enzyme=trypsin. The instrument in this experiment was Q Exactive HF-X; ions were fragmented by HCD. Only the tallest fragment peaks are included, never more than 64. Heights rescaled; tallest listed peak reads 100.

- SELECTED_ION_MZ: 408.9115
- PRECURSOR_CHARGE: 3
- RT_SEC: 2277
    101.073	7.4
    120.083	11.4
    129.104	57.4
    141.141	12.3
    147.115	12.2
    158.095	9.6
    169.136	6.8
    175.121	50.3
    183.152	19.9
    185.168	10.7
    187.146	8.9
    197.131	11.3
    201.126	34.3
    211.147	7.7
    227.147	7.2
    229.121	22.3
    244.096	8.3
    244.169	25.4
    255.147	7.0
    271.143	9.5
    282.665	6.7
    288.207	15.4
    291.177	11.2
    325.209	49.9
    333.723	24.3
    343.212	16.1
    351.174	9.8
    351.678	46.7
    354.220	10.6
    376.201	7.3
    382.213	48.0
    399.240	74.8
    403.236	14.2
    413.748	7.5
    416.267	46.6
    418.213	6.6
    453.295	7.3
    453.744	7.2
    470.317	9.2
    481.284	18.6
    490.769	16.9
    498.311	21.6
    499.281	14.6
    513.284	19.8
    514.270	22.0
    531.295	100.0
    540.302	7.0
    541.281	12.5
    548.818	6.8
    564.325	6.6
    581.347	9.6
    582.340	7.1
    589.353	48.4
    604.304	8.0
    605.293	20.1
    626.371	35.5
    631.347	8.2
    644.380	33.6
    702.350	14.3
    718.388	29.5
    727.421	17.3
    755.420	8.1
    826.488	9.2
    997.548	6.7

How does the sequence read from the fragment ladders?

Taking the precursor at m/z 408.9115 with its charge of 3+, we get a neutral mass of 1223.713 Da.

Take water plus a proton (19.018) as the start and read the y series from the C-terminus:
y1 175.121: +156.103 = R
y2 288.207: +113.086 = L/I
y3 416.267: +128.060 = Q
y4 531.295: +115.028 = D
y5 644.380: +113.085 = L/I
y6 727.421: +83.041 = T(-18.01)
y7 826.488: +99.067 = V
y9 997.548: +171.060 = a gap (could be G + N, in either order)
Step from the last y ion to MH+: 227.17 = a gap (could be K + V, in either order)

For the b series, read from the N-terminus and start from a proton (1.007):
b(n) 399.240: +398.233 = residues not identified by this step
b(n) 498.311: +99.071 = V
b(n) 581.347: +83.036 = T(-18.01)

Reading, N- to C-terminus: <gap 227.17><gap 171.060>VT[Dehydrated]LDQLR (unresolved stretches are given as masses). L = Leu or Ile.

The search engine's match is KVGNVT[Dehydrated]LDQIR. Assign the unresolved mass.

227.17 = KV (calculated 227.163)
171.060 = GN (calculated 171.064)
The whole peptide comes to 1223.699 Da, against 1223.713 measured.

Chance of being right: 0.90
Peaks accounted for: 101.073 -> imm. Q, 158.095 -> y1-NH3, 169.136 -> internal-T[Dehydrated]L-CO, 175.121 -> y1, 197.131 -> internal-T[Dehydrated]L, 201.126 -> internal-LD-CO, 211.147 -> b2-NH3, 229.121 -> internal-LD, 244.096 -> internal-DQ, 271.143 -> internal-VGN, 282.665 -> b6-NH3(2+), 288.207 -> y2, 291.177 -> b6(2+), 382.213 -> b4-NH3, 399.240 -> b4, 403.236 -> precursor-NH3(3+), 413.748 -> y7(2+), 416.267 -> y3, 470.317 -> a5, 481.284 -> b5-NH3, 490.769 -> y9-NH3(2+), 498.311 -> b5, 499.281 -> y9(2+), 513.284 -> y4-H2O, 514.270 -> y4-NH3, 531.295 -> y4, 540.302 -> y10-NH3(2+), 548.818 -> y10(2+), 564.325 -> b6-NH3, 581.347 -> b6, 626.371 -> y5-H2O, 644.380 -> y5, 727.421 -> y6, 826.488 -> y7, 997.548 -> y9